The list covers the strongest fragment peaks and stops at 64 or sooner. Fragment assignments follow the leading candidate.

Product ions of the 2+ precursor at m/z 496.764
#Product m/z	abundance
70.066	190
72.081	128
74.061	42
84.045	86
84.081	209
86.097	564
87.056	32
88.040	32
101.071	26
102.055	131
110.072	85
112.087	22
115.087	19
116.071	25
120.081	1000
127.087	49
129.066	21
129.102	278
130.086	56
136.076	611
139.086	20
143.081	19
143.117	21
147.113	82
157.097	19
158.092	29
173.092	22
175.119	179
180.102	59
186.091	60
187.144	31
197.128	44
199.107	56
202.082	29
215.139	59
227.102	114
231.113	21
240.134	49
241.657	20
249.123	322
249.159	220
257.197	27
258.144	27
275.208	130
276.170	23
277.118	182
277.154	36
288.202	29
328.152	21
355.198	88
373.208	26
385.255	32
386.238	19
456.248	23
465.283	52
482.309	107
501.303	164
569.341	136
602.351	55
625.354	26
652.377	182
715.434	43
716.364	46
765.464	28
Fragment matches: {"175.119": "y1 +R", "288.202": "y2 +I", "385.255": "y3 +P", "482.309": "y4 +P", "241.657": "y4²⁺", "569.341": "y5 +S", "277.154": "b2 +YL", "158.092": "y1-NH3", "465.283": "y4-NH3", "276.170": "y5-H2O²⁺", "652.377": "y6-CH4SO", "765.464": "y7-CH4SO", "249.159": "a2", "70.066": "imm. P", "86.097": "imm. L/I", "112.087": "imm. R-NH3", "136.076": "imm. Y"}
Interpretation: YLM(+15.99)SPPIR
Confidence: 0.99
Molecular formula: C45H73N11O12S
Calculated mass: 991.5161 Da
Intensity explained: 37%
Measured neutral mass: 991.513 Da
Order taken from the database: Y1-L2

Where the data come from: The protein sample was treated with trypsin for digestion. Tandem mass spectra were obtained by HCD.